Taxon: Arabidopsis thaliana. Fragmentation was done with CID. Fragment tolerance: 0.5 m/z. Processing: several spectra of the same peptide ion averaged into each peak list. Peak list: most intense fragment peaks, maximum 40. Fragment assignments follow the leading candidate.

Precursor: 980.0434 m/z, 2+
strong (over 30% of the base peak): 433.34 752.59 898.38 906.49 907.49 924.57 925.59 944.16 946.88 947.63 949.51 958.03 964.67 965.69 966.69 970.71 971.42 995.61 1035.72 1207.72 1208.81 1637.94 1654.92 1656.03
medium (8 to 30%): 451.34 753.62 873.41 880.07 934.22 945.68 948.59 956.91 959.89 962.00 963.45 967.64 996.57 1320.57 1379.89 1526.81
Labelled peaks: y1 451.34 | y4 752.59 | y6 964.67 | y7 1035.72 | y10 1379.89 | y11 1526.81 | b1 433.34 | b5 924.57 | b6 995.61 | b8 1207.72 | b5-H2O 906.49 | precursor-H2O^2 971.42 | y4 13C 753.62 | b5 13C 925.59 | y6 13C 965.69 | b6 13C 996.57 | b8 13C 1208.81
Sequence: (+304.21)-QFGTWAPDITSK(+304.21)
Reliability: very high
Monoisotopic mass: 1958.0723 Da
Matched intensity: 50%
Bonds covered: 6 of 11
Protein: Rhodanese-like/PpiC domain-containing protein 12, chloroplastic (At5g19370, Q93WI0)
Organism: Arabidopsis thaliana